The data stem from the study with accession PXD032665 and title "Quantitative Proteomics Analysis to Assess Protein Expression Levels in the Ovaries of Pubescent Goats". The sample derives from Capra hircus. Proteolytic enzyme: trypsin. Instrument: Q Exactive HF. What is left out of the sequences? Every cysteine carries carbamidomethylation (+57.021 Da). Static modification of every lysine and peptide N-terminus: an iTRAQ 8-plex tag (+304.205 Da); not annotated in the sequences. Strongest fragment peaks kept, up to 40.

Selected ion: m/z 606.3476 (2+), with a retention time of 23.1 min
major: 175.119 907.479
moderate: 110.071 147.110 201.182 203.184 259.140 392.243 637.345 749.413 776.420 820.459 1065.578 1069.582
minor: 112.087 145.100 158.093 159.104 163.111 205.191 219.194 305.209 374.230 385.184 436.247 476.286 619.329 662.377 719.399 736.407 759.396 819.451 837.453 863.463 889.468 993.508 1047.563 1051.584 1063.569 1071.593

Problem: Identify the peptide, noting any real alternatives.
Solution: {"SASSVTVTR": 0.99}

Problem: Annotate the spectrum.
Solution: 112.087 imm(R-NH3), 158.093 y(1)-NH3+, 175.119 y(1)+, 259.140 y(2)-NH3+, 305.209 whole tag, 392.243 b(1)+, 476.286 y(4)+, 619.329 b(4)-H2O+, 637.345 b(4)+, 662.377 y(6)+, 736.407 b(5)+, 749.413 y(7)+, 819.451 b(6)-H2O+, 820.459 y(8)+, 837.453 b(6)+

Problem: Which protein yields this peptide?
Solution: Prelamin-A/C (A0A8C2NHG0), residues 617 to 625 (shared; other genes: 4).